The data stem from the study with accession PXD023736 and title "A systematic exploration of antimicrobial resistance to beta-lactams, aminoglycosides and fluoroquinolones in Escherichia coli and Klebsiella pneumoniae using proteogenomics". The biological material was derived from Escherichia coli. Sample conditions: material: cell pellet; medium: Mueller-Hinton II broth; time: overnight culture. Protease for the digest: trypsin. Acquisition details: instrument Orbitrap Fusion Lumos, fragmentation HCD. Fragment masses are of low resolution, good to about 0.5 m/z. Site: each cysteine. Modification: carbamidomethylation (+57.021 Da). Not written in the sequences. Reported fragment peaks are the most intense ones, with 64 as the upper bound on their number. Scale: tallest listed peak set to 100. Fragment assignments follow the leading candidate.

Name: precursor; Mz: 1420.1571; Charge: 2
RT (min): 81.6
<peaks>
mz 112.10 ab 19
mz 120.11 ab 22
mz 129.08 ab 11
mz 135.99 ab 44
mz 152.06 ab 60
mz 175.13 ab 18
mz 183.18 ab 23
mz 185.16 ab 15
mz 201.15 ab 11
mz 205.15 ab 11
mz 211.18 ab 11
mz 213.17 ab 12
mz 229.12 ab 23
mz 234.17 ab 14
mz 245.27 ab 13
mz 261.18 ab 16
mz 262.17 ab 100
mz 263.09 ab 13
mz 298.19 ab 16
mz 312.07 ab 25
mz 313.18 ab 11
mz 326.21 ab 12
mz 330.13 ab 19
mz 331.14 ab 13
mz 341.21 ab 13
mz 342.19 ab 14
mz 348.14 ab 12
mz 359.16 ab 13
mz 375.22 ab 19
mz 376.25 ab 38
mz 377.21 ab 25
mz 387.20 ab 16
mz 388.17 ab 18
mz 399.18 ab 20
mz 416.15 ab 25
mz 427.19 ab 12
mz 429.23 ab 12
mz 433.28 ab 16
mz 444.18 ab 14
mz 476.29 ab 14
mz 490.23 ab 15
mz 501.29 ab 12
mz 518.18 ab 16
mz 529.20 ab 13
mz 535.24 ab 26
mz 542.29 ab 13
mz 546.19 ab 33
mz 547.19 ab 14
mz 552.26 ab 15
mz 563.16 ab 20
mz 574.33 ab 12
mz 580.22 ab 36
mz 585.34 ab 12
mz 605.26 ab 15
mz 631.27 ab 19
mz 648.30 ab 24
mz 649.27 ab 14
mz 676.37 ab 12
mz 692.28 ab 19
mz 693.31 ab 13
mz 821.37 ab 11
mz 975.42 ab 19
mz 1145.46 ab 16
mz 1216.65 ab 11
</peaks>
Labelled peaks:
175.13  y_1 +R
262.17  y_2 +S
377.21  y_3 +D
476.29  y_4 +V
605.26  y_5 +E
692.28  y_6 +S
821.37  y_7 +E
205.15  b_2 +GF
433.28  b_4 +NN
580.22  b_5 +F
693.31  b_6 +I
359.16  y_3-H2O
416.15  b_4-NH3
563.16  b_5-NH3
676.37  b_6-NH3
552.26  a_5
120.11  imm(F)
Candidate peptides:
#1 GFNNFIDPISPDELAGLAM[Oxidation]ESEVDSR | 0.90
Mods: oxidation on M19 | Elemental formula: C122H187N31O45S | Monoisotopic mass: 2838.3018 Da | Mass error: -0.8 ppm | Explained intensity: 31% | Bonds covered: 11 of 25 | Species: Escherichia coli | Precursor neutral mass: 2838.300 Da | Order not shown by the fragments: G1-F2, D7-M19